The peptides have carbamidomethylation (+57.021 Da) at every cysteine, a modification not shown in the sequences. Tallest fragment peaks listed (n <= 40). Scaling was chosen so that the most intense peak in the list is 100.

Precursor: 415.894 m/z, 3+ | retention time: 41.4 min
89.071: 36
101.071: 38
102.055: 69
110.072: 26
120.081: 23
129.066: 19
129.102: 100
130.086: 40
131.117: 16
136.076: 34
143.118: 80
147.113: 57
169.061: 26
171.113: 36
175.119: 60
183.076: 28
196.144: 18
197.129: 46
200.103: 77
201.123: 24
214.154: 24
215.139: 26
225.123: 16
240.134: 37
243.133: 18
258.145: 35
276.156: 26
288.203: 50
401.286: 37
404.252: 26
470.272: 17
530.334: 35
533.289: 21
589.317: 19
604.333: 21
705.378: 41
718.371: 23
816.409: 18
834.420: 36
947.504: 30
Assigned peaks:
  147.113 y1 +K
  276.156 y2 +E
  404.252 y3 +K
  533.289 y4 +E
  604.333 y5 +A
  705.378 y6 +T
  834.420 y7 +E
  947.504 y8 +I
  171.113 b2 +VA
  129.102 y1-H2O
  130.086 y1-NH3
  258.145 y2-H2O
  816.409 y7-H2O
  143.118 a2
  101.071 imm(Q)
  102.055 imm(E)
First choice: VAQIETAEKEK - 0.99
Modifications: none
Theoretical neutral mass: 1244.6612 Da
Share of listed intensity explained: 48%

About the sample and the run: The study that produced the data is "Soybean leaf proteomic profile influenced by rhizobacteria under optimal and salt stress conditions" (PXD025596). Species sampled: Glycine max. Leaf protein extracted with a plant total protein kit after methanol/acetone washes, tryptic digestion, shotgun LC-MS/MS on Orbitrap, Mascot search against soybean RefSeq. Conditions of this sample: material: leaf; setting: growth chamber, vermiculite; time: 28 days after planting. For digestion, trypsin was used. For these measurements the instrument was Q Exactive HF.